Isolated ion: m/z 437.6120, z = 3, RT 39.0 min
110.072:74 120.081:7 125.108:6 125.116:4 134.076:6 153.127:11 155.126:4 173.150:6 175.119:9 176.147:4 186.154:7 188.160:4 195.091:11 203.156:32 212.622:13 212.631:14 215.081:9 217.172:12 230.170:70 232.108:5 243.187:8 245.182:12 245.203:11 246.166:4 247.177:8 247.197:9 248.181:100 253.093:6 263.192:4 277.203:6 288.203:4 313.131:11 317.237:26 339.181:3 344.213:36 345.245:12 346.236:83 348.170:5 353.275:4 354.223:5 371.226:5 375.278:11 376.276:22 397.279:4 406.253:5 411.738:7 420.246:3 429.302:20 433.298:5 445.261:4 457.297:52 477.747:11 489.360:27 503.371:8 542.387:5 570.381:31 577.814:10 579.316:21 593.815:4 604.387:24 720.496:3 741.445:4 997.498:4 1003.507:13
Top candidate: [TMT6plex]-NLIHDLK[TMT6plex] - 99%
PTMs: a TMT 6/10/11-plex tag on the N-terminus and a TMT 6/10/11-plex tag on K7 | Molecular formula: C54[13C]8H105N13[15N]2O15 | Monoisotopic mass: 1309.8124 Da | Explained intensity: 41% | Cleavages seen: 6 of 6 | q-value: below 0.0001 | Protein match: N-acetyltransferase domain-containing protein (Synpcc7942_0055, Q31S82) | Protein's organism: Synechococcus elongatus | Residues whose order the peaks leave open: none
Labelled peaks: imm(H) = 110.072, cleaved tag = 230.170, y2++ = 245.182, b1+ = 344.213, b4++ = 354.223, y4++ = 371.226, y1+ = 376.276, b5++ = 411.738, a2+ = 429.302, b2+ = 457.297, y2+ = 489.360, a3+ = 542.387, b3+ = 570.381, y3+ = 604.387, y4+ = 741.445

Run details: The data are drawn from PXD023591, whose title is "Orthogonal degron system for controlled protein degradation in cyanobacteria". Source species: Synechococcus elongatus PCC 7942 = FACHB-805. Sample details: strain: PCC 7942; method: TMT labelling, nanoLC-MS/MS Q Exactive HF-X, HCD DDA; mixed conditions: uninduced, 2 h induced, 4 h induced degron system (3 replicates each). Proteolysis was carried out with trypsin.